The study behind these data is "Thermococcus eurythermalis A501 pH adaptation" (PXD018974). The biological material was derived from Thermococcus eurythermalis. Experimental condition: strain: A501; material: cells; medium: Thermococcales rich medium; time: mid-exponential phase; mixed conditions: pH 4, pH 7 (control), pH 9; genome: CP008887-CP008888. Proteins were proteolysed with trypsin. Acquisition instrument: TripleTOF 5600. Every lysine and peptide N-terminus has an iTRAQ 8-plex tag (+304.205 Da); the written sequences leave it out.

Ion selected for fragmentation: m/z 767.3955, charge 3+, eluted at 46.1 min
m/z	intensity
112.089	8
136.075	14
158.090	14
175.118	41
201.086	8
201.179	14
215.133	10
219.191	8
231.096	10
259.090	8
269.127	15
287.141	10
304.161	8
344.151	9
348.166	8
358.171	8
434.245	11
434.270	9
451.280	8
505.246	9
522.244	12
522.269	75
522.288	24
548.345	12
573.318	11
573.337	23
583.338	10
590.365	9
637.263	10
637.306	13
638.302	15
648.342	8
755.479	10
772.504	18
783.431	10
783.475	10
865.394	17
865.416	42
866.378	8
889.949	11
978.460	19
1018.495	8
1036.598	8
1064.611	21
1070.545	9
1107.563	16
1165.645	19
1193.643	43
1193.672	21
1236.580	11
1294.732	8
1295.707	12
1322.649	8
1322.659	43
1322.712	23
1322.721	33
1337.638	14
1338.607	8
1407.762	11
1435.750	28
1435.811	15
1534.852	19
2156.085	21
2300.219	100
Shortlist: {"ERPLYTEEIVEDFAER": "99%"}
Monoisotopic mass: 2299.1639 Da; Backbone bonds with an ion: 12 of 15; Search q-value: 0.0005; Protein's organism: Thermococcus eurythermalis; Precursor neutral mass: 2299.165 Da; Order taken from the database: P3-Y5, F13-A14
Peak assignments: 175.118 -> y1; 304.161 -> y2; 522.269 -> y4; 637.306 -> y5; 865.394 -> y7; 978.460 -> y8; 1107.563 -> y9; 1236.580 -> y10; 1337.638 -> y11; 434.245 -> b1; 590.365 -> b2; 1064.611 -> b6; 1193.643 -> b7; 1322.712 -> b8; 1435.750 -> b9; 1534.852 -> b10; 889.949 -> b12++; 158.090 -> y1-NH3; 287.141 -> y2-NH3; 358.171 -> y3-NH3; 505.246 -> y4-NH3; 573.337 -> b2-NH3; 783.475 -> b4-NH3; 1165.645 -> a7; 201.086 -> int AE; 231.096 -> int TE; 259.090 -> int EE; 344.151 -> int VED; 112.089 -> imm. R-NH3; 136.075 -> imm. Y